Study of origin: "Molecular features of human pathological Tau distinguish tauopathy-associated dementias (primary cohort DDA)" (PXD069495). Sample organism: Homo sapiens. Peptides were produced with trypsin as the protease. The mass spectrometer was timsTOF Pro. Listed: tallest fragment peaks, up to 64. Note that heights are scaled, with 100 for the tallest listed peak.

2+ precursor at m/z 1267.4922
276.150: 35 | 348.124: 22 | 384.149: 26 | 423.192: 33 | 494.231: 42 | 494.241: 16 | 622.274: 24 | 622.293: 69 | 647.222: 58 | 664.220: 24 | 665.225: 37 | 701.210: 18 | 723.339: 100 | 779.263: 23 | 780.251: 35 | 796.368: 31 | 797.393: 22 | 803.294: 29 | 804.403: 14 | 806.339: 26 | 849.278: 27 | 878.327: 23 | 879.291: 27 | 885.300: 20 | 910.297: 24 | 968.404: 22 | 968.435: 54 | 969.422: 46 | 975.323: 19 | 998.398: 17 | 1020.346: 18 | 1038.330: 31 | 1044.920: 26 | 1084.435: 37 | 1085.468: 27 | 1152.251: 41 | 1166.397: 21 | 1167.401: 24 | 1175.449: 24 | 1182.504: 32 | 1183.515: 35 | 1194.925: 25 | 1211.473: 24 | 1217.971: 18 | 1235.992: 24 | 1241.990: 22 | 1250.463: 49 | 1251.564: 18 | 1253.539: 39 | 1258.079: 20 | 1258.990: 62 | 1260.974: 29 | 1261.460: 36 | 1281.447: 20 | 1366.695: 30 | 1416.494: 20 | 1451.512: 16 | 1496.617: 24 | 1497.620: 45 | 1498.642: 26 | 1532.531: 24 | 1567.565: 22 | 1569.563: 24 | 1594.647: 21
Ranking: {"NADM(ox)SEDMQQDAVDC(pam)ATQAM(ox)EK": 0.95}
PTMs: oxidation on M4, propionamide on C15 and oxidation on M20; Formula: C96H156N28O44S4; Calculated mass: 2532.9713 Da; Error: -0.6 ppm; Protein match: Dynein light chain 2, cytoplasmic (DYNLL2, Q96FJ2); Protein positions: 10-31; Observed mass: 2532.970 Da; Residues the ladder does not order: N1-E6, V13-D14, C15-A16, M20-K22
Ions assigned:
internal AM(ox)E	348.124
b4-CH4SO	384.149
y3	423.192
y4	494.231
y5	622.293
b6	664.220
y6	723.339
b7	779.263
b8	910.297
y8	968.404
b9-H2O	1020.346
b9	1038.330
b10	1166.397
b10 M+1	1167.401
y10	1182.504
y10 M+1	1183.515
y11	1253.539
prec-NH3++	1258.990
b11	1281.447
y13	1496.617